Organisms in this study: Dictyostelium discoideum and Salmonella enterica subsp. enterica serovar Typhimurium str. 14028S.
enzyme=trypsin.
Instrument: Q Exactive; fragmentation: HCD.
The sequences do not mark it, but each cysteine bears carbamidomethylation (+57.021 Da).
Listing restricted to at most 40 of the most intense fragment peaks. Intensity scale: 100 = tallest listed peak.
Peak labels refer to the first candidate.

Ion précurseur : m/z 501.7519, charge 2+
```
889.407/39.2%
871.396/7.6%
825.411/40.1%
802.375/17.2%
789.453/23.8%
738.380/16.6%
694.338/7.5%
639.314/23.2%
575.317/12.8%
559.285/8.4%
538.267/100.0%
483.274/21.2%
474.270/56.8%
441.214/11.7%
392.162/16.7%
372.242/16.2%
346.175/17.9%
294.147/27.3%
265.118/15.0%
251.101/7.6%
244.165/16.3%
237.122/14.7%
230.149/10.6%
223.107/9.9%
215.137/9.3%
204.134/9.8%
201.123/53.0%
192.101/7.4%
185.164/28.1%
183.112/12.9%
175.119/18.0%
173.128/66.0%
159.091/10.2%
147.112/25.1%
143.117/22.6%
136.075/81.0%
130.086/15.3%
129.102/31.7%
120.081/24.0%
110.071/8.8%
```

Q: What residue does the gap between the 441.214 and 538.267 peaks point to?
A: The residue matching the gap of 97.053 is proline (P), residue mass 97.053.

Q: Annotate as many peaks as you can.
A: 147.112 y1, 294.147 y2, 441.214 y3, 538.267 y4, 639.314 y5, 802.375 y6, 889.407 y7, 201.123 b2, 129.102 y1-H2O, 130.086 y1-NH3, 230.149 y2-CH4SO, 474.270 y4-CH4SO, 575.317 y5-CH4SO, 738.380 y6-CH4SO, 825.411 y7-CH4SO, 871.396 y7-H2O, 183.112 b2-H2O, 346.175 b3-H2O, 173.128 a2, 223.107 SY-CO internal, 237.122 YT-CO internal, 251.101 SY internal, 265.118 YT internal, 392.162 PFM(ox) internal, 120.081 F immonium, 136.075 Y immonium

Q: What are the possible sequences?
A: ISYTPFM(ox)K
Certainty: 0.99

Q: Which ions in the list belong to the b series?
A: b2.

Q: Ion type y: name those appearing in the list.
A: y1, y2, y3, y4, y5, y6 and y7.